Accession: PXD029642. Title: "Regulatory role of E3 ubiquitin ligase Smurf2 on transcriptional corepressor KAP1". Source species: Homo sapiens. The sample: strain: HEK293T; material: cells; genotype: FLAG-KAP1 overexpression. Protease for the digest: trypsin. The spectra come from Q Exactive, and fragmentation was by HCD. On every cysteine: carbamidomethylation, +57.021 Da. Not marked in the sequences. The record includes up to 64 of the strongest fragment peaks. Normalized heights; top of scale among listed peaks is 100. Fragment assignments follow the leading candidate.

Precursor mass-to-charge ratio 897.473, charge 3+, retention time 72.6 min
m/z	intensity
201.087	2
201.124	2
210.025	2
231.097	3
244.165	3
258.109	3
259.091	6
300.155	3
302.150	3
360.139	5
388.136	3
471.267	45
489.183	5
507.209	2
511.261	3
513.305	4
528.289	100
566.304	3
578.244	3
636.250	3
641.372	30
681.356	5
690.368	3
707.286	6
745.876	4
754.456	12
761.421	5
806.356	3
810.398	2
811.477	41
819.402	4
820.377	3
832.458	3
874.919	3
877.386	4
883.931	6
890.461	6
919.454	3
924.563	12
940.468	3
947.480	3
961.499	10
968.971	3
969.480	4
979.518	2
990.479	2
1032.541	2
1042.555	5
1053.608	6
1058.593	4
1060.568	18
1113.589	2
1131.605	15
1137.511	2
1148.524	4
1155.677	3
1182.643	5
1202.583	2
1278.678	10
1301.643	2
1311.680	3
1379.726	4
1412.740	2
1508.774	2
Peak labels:
| m/z | ion |
|---|---|
| 471.267 | y4 |
| 528.289 | y5 |
| 641.372 | y6 |
| 754.456 | y7 |
| 811.477 | y8 |
| 924.563 | y9 |
| 1053.608 | y10 |
| 1182.643 | y11 |
| 1311.680 | y12 |
| 1412.740 | y13 |
| 201.087 | b2 |
| 300.155 | b3 |
| 890.461 | b8 |
| 961.499 | b9 |
| 1060.568 | b10 |
| 1131.605 | b11 |
| 566.304 | b11^2 |
| 1278.678 | b12 |
| 1379.726 | b13 |
| 690.368 | b13^2 |
| 1508.774 | b14 |
| 819.402 | b15^2 |
| 883.931 | b16^2 |
| 940.468 | b17^2 |
| 968.971 | b18^2 |
| 511.261 | y5-NH3 |
| 1042.555 | b10-H2O |
| 1113.589 | b11-H2O |
| 681.356 | b13-H2O^2 |
| 745.876 | b14-H2O^2 |
| 810.398 | b15-H2O^2 |
| 874.919 | b16-H2O^2 |
| 201.124 | internal-VT |
| 231.097 | internal-TE |
| 259.091 | internal-EE |
| 360.139 | internal-TEE |
| 388.136 | internal-EEE |
| 489.183 | internal-TEEE |
| 507.209 | internal-FTEE |
| 969.480 | b18^2 13C |
Leading candidate: EAVTFKDVAVAFTEEELGLLGPAQR, probability 99%
Modified residues: none; Molecular formula: C121H192N30O39; Theoretical neutral mass: 2689.3963 Da; Intensity explained: 84%; Bonds covered: 16 of 24; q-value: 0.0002; Residues whose order the peaks leave open: E1-A2, T4-V8, P22-R25